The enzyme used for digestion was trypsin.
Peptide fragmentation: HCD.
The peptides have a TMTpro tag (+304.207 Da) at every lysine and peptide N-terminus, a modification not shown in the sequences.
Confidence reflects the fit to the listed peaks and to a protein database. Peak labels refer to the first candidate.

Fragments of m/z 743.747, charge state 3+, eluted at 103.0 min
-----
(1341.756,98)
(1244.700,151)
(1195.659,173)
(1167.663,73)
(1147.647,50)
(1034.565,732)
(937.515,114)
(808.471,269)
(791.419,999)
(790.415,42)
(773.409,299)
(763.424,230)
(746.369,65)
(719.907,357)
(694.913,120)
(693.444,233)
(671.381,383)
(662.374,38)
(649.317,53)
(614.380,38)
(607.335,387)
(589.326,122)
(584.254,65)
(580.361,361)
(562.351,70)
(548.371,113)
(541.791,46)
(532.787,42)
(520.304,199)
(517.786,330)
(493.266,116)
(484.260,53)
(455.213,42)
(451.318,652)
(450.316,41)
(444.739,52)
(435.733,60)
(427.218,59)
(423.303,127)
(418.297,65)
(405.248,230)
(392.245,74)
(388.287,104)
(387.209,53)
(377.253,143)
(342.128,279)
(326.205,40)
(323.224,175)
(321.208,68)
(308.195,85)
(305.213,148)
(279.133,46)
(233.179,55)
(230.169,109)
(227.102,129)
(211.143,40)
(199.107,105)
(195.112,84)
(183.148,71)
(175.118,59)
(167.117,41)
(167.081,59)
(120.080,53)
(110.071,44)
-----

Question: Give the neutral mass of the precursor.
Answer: In daltons, 2228.219, from (m/z − 1.00728) × 3.

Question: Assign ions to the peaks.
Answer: 451.318: y(1) | 580.361: y(2) | 693.444: y(3) | 808.471: y(4) | 937.515: y(5) | 1034.565: y(6) | 517.786: y(6)++ | 1147.647: y(7) | 1244.700: y(8) | 1341.756: y(9) | 671.381: y(9)++ | 719.907: y(10)++ | 763.424: y(11)++ | 392.245: b(1) | 520.304: b(2) | 607.335: b(3) | 791.419: b(5) | 1195.659: b(9) | 562.351: y(2)-H2O | 662.374: y(9)-H2O++ | 589.326: b(3)-H2O | 773.409: b(5)-H2O | 1167.663: a(9) | 167.117: PP-CO internal | 183.148: PL-CO internal | 195.112: PP internal | 199.107: PE-CO internal | 211.143: PL internal | 227.102: PE internal | 308.195: PPL internal | 342.128: PED internal | 405.248: PPPL internal | 455.213: LPED internal | 584.254: PEDLE internal | 649.317: PPLPED internal | 305.213: intact tag

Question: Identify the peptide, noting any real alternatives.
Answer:
1. SQSPSPPPLPEDLEK (confidence 0.99)